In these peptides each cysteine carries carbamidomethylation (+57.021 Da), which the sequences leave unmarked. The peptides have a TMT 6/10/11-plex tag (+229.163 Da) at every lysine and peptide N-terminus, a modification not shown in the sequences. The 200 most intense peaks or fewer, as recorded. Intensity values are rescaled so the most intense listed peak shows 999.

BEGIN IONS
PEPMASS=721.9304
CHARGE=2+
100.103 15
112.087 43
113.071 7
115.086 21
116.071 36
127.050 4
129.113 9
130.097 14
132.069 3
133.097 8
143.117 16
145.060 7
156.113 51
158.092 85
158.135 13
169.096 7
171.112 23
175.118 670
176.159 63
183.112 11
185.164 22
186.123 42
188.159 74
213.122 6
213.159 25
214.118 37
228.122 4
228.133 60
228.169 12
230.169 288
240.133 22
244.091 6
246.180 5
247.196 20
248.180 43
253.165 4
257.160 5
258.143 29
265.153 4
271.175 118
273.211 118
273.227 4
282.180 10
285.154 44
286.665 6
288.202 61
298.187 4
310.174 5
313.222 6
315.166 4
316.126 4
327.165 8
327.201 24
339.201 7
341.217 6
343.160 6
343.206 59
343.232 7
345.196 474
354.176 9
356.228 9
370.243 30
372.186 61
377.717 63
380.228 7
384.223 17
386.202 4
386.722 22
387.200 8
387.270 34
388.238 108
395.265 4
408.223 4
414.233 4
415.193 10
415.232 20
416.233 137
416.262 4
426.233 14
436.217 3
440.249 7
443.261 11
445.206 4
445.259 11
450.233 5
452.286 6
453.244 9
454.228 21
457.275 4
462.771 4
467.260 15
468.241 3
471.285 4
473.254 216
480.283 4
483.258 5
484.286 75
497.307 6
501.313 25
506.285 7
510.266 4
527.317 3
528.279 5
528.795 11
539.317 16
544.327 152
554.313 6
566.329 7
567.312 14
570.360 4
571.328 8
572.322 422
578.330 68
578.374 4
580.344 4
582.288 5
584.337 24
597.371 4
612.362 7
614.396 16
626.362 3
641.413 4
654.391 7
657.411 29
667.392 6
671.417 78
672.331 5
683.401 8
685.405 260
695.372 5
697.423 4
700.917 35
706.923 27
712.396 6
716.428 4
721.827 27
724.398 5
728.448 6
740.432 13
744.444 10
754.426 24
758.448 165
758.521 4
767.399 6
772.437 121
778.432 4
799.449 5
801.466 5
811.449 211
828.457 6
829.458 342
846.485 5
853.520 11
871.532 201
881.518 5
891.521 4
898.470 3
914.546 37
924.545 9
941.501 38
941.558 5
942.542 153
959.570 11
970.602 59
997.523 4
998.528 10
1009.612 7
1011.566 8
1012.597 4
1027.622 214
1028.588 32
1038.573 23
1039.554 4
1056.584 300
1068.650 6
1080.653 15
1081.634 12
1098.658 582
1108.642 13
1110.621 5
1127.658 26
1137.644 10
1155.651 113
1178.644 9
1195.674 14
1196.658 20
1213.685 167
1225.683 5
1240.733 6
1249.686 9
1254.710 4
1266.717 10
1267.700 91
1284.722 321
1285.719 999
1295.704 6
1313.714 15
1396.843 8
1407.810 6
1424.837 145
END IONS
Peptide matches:
- DAGVISGLNVLR (firm, 99%)
Mods: only the fixed ones | Formula: C60[13C]4H112N17[15N]O19 | Theoretical neutral mass: 1441.8456 Da | Protein: Heat shock protein 70 (NEMVEDRAFT_v1g195315, A7T144) | Position in protein: 160-171 | Precursor neutral mass: 1441.846 Da | Residues whose order the peaks leave open: none
Identified fragments: 112.087: imm R-17, 127.050: int. SG-18, 129.113: imm R, 143.117: int. GL-28, 145.060: int. SG, 158.092: y1-17, 171.112: int. GL, 175.118: y1, 185.164: int. VI-28, 186.123: int. NV-28, 213.159: int. VI, 214.118: int. NV, 228.133: int. LN, 230.169: intact tag, 240.133: int. ISG-18, 258.143: int. ISG, 271.175: y2-17, 285.154: int. GLN, 288.202: y2, 327.201: int. LNV, 341.217: int. AGVI, 345.196: b1, 370.243: y3-17, 372.186: int. SGLN, 384.223: int. GLNV, 387.270: y3, 388.238: a2, 416.233: b2, 445.259: a3, 473.254: b3, 484.286: y4-17, 501.313: y4, 544.327: a4, 554.313: b4-18, 572.322: b4, 597.371: y5-17, 614.396: y5, 654.391: y6-17, 657.411: a5, 667.392: b5-18, 671.417: y6, 685.405: b5, 740.432: y7-18, 744.444: a6, 754.426: b6-18, 758.448: y7, 772.437: b6, 801.466: a7, 811.449: b7-18, 829.458: b7, 853.520: y8-18, 871.532: y8, 914.546: a8, 942.542: b8, 970.602: y9, 1009.612: y10-18, 1027.622: y10, 1028.588: a9, 1038.573: b9-18, 1039.554: b9-17, 1056.584: b9, 1080.653: y11-18, 1081.634: y11-17, 1098.658: y11, 1127.658: a10, 1137.644: b10-18, 1155.651: b10

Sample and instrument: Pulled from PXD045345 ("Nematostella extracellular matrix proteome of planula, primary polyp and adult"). The sample analysed here came from Nematostella vectensis. The sample: material: decellularized mesoglea (extracellular matrix). Proteins were digested with trypsin. The mass spectrometer used for acquisition was Q Exactive.